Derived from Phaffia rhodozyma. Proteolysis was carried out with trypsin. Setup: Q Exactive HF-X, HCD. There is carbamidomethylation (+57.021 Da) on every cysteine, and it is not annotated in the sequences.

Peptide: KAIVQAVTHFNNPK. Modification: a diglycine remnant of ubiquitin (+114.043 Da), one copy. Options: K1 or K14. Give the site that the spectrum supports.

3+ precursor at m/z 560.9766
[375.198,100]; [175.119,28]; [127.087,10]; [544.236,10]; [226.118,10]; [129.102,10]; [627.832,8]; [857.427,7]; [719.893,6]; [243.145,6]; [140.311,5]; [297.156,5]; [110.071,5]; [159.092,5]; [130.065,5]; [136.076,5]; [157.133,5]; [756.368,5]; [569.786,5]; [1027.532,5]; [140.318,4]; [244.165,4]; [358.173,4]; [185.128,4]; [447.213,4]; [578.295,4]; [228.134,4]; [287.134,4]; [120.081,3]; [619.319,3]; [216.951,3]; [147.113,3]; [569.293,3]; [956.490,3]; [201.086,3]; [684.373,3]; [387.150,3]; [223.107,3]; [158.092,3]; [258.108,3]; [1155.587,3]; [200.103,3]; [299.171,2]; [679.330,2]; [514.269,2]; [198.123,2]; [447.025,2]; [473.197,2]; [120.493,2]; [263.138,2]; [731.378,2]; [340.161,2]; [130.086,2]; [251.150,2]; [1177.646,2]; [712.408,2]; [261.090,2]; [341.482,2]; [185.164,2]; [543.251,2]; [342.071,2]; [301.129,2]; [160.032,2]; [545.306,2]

ion(s): y11 2+ at 627.832, y13 2+ at 719.893 and y7 at 857.427 | fits: K1 | does not fit: K14. K[GG]AIVQAVTHFNNPK, with K1 as the site.

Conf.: very strong
Ions assigned: y1 (147.113); y2 (244.165); y5 (619.319); y7 (857.427); y8 (956.490); y9 (1027.532); y9 2+ (514.269); y10 (1155.587); y10 2+ (578.295); y11 2+ (627.832); y12 2+ (684.373); y13 2+ (719.893); y1-H2O (129.102); y1-NH3 (130.086); y10-H2O 2+ (569.293); y10-NH3 2+ (569.786); b2-NH3 (297.156); internal-VQA (299.171); H immonium (110.071); F immonium (120.081)